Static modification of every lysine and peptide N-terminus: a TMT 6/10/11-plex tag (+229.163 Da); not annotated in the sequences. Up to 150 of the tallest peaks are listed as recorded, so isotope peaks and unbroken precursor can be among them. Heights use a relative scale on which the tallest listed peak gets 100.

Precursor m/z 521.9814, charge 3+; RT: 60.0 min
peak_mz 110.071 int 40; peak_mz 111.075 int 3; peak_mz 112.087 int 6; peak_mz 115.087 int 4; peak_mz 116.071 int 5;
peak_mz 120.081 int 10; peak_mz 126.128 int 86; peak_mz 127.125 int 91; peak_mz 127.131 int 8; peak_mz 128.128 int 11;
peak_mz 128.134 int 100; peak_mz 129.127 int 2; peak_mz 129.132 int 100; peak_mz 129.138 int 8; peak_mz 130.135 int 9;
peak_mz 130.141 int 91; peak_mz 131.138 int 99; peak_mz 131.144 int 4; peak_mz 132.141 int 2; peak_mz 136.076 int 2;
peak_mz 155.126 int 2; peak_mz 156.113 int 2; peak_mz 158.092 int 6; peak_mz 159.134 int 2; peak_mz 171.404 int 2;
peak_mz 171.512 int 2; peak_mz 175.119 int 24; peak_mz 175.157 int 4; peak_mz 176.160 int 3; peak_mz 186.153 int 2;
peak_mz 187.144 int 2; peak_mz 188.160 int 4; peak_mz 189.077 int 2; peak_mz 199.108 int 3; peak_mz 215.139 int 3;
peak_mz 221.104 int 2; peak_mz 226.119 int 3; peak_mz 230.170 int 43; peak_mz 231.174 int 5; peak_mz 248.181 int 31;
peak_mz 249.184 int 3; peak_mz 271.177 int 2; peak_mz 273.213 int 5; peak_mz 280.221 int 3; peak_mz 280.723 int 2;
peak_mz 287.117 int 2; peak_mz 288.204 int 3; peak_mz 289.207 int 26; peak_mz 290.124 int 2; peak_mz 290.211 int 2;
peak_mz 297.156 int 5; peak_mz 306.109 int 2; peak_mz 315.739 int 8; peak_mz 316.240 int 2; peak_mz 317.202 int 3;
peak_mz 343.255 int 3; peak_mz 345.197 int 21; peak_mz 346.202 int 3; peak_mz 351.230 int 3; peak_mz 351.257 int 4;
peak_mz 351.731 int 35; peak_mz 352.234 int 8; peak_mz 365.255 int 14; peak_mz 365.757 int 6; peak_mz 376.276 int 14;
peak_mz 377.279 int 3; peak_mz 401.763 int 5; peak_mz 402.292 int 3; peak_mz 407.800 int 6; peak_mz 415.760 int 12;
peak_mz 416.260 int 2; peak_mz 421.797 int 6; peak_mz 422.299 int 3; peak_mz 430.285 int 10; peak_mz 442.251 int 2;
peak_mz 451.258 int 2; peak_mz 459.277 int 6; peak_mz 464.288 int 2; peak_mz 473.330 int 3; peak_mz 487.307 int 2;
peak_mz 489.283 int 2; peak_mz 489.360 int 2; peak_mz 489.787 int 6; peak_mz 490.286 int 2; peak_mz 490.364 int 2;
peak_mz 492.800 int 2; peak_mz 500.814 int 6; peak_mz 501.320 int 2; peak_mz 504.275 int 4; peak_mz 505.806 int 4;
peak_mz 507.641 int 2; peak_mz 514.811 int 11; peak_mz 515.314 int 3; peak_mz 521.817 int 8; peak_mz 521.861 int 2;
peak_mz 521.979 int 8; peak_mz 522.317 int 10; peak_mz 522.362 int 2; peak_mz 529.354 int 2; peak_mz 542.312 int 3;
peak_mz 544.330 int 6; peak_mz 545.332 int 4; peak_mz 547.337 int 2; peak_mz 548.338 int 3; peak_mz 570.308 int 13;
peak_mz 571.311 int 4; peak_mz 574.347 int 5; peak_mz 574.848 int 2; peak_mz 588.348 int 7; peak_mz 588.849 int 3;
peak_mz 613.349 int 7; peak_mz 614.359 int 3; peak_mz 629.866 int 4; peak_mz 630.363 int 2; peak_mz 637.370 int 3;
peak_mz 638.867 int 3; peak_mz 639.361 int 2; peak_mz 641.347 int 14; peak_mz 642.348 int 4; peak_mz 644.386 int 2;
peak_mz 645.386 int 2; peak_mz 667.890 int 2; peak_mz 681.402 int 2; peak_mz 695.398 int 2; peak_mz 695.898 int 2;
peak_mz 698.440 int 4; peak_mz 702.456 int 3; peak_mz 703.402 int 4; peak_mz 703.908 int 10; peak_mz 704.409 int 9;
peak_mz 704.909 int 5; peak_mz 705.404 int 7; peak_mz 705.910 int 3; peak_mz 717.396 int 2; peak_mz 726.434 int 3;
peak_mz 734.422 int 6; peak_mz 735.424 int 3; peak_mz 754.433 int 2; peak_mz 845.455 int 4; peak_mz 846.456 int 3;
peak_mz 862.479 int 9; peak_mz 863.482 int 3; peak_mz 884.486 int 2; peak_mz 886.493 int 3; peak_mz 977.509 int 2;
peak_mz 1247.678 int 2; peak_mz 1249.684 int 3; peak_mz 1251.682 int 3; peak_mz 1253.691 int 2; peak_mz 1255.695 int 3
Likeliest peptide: KDQPTFTLR [0.99]
PTMs: only the fixed ones
Molecular formula: C65[13C]8H120N16[15N]2O19
Calculated mass: 1562.9186 Da
Precursor mass error: +2.4 ppm
Share of listed intensity explained: 63%
Cleavages seen: 8 of 8
Observed mass: 1562.922 Da
Stretches of unproven order: none
Annotated peaks: 128.134: reporter | 129.132: reporter | 131.138: reporter | 127.125: reporter | 130.141: reporter | 126.128: reporter | 230.170: whole tag | 351.731: b2²⁺ | 175.119: y1 | 415.760: b3²⁺ | 514.811: b5²⁺ | 128.128: reporter | 120.081: imm(F) | 522.317: precursor³⁺ iso1 | 130.135: reporter | 862.479: y7 | 127.131: reporter | 352.234: b2²⁺ iso1 | 521.979: precursor³⁺ | 129.138: reporter | 588.348: b6²⁺ | 112.087: imm(R-NH3) | 734.422: y6 | 158.092: y1-NH3 | 231.174: whole tag iso1 | 845.455: y7-NH3 | 131.144: reporter | 505.806: b5-H2O²⁺ | 629.866: b7-H2O²⁺ | 288.204: y2 | 515.314: b5²⁺ iso1 | 588.849: b6²⁺ iso1 | 863.482: y7 iso1 | 846.456: y7-NH3 iso1 | 735.424: y6 iso1 | 637.370: y5 | 702.456: b2 | 638.867: b7²⁺ | 271.177: y2-NH3 | 132.141: reporter iso1 | 416.260: b3²⁺ iso1 | 630.363: b7-H2O²⁺ iso1 | 977.509: y8 | 464.288: b4²⁺ | 129.127: reporter | 717.396: y6-NH3

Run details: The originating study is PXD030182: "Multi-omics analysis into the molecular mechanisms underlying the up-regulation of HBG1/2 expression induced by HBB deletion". Sample origin: Homo sapiens. Experimental condition: strain: HUDEP2; material: cells; mixed conditions: wild type and HBB knockout. Peptides were generated by digestion with trypsin. The spectra come from LTQ Orbitrap, and fragmentation was by HCD.